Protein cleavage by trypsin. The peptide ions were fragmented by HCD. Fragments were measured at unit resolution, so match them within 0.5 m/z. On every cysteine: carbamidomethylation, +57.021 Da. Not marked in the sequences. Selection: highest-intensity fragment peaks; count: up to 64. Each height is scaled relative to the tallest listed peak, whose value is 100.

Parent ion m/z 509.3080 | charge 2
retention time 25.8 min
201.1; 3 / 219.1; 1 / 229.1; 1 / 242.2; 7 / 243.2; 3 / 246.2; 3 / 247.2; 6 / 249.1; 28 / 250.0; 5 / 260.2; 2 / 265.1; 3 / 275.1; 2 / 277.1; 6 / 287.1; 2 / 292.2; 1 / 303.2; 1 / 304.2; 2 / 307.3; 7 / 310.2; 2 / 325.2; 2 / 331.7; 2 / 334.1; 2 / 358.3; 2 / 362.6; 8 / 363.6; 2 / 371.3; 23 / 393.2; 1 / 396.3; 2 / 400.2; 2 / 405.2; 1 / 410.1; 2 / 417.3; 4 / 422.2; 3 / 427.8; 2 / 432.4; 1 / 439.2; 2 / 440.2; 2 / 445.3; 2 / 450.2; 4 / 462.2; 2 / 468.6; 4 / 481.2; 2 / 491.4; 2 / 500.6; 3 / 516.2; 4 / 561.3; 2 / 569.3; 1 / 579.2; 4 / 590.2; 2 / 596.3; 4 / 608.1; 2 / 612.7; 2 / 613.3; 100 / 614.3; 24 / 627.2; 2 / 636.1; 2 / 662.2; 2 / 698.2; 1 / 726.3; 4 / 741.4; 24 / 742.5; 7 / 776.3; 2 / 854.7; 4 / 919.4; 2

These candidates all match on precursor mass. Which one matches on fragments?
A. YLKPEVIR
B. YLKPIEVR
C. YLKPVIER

Chosen: C (YLKPVIER).

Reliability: 0.99
Annotated peaks:
m/z 417.3: y3
m/z 516.2: y4
m/z 613.3: y5
m/z 741.4: y6
m/z 371.3: y6(2+)
m/z 427.8: y7(2+)
m/z 277.1: b2
m/z 400.2: y3-NH3
m/z 596.3: y5-NH3
m/z 249.1: a2
m/z 362.6: y6-H2O(2+) or y6-NH3(2+)
m/z 614.3: y5 13C
m/z 742.5: y6 13C